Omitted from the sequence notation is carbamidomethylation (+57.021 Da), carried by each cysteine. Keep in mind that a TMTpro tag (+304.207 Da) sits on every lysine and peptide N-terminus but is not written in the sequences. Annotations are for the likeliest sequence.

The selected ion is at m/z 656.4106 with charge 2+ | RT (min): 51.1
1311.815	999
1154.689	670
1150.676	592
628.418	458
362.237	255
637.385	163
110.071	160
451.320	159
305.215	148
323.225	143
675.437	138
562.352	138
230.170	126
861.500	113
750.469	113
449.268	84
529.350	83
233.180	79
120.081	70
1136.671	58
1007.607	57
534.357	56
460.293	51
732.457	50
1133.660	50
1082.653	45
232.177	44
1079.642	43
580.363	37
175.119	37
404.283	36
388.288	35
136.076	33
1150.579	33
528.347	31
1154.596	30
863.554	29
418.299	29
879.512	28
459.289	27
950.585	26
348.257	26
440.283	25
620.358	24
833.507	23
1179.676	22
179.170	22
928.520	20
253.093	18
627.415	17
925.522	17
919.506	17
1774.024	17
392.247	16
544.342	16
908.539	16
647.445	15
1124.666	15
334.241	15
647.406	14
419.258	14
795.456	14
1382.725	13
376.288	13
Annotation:
  451.320 y1 +K
  580.363 y2 +E
  637.385 y3 +G
  750.469 y4 +L
  863.554 y5 +I
  950.585 y6 +S
  362.237 b1 +G
  449.268 b2 +S
  562.352 b3 +I
  675.437 b4 +L
  732.457 b5 +G
  861.500 b6 +E
  620.358 y3-NH3
  544.342 b3-H2O
  334.241 a1
  534.357 a3
  647.445 a4
  833.507 a6
  647.406 prec-H2O^2
  1311.815 prec
  305.215 tag ion
Candidates, best first:
  GSILGEK | 60%
  GSLLGEK | 40%

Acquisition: Sample source (organism): Rattus norvegicus. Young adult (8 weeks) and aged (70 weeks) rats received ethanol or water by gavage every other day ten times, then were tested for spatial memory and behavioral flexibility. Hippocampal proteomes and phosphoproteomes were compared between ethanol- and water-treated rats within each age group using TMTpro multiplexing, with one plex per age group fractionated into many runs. Sample details: material: hippocampus; time: aged (70 weeks old at start); tmt mix: ethanol gavage and water gavage rats; fraction: 9. Cleaved with trypsin. The peptides were measured on Q Exactive HF.